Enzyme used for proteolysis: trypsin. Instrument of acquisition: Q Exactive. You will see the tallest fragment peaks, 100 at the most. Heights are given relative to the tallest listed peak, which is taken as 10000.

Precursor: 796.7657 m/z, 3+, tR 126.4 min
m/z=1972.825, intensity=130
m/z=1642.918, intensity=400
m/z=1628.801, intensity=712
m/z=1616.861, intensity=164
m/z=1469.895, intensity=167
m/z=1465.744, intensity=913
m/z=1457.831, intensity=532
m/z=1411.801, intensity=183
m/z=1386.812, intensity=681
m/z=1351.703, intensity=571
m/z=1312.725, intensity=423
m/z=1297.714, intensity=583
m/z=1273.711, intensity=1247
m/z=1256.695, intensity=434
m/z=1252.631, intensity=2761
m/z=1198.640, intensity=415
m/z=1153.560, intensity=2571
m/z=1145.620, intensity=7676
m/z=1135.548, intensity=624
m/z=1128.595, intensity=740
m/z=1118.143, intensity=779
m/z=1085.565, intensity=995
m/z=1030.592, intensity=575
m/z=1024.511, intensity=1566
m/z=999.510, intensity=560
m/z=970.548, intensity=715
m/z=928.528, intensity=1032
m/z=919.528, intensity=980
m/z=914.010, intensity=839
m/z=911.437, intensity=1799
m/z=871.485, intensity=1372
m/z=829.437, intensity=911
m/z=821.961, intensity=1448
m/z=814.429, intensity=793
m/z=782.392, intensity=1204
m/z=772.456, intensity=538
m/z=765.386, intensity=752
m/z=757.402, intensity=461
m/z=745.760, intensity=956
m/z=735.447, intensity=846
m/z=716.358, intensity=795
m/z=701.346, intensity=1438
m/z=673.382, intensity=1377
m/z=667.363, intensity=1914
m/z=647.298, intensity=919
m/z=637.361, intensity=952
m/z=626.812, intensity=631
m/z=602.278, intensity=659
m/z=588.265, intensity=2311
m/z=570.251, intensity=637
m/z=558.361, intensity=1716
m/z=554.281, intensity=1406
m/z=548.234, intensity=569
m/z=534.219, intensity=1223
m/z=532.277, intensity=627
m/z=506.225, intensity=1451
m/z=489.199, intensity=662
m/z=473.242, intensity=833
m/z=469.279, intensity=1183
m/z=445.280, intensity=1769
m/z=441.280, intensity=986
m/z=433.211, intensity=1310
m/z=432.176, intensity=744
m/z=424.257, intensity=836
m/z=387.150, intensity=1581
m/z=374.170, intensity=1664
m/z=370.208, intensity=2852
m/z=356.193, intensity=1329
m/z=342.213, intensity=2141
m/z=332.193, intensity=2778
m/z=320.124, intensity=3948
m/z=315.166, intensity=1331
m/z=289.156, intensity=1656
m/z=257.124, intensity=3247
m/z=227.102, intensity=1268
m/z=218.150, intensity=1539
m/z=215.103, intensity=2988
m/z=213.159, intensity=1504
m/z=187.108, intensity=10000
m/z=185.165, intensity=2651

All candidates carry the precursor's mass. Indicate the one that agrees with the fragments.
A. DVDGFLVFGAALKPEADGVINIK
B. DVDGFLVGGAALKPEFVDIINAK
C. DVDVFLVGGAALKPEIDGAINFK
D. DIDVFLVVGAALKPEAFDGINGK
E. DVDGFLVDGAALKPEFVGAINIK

Selected: B, DVDGFLVGGAALKPEFVDIINAK.

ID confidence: 0.99
Labelled peaks: int(LV-CO) (185.165) | a2 (187.108) | int(LV) (213.159) | b2 (215.103) | y2 (218.150) | int(PE) (227.102) | int(GGAA) (257.124) | y3-NH3 (315.166) | int(DGF) (320.124) | y3 (332.193) | int(PEF) (374.170) | b4 (387.150) | int(DGFL) (433.211) | y4 (445.280) | int(PEFV) (473.242) | a5 (506.225) | b5 (534.219) | y5 (558.361) | int(PEFVD) (588.265) | y11++ (637.361) | b6 (647.298) | y6 (673.382) | int(PEFVDI) (701.346) | y7 (772.456) | y16++ (821.961) | y17++ (871.485) | y8 (919.528) | y10-NH3 (1128.595) | y10 (1145.620) | y11-NH3 (1256.695) | y11 (1273.711) | y12 (1386.812) | y13 (1457.831) | y16 (1642.918)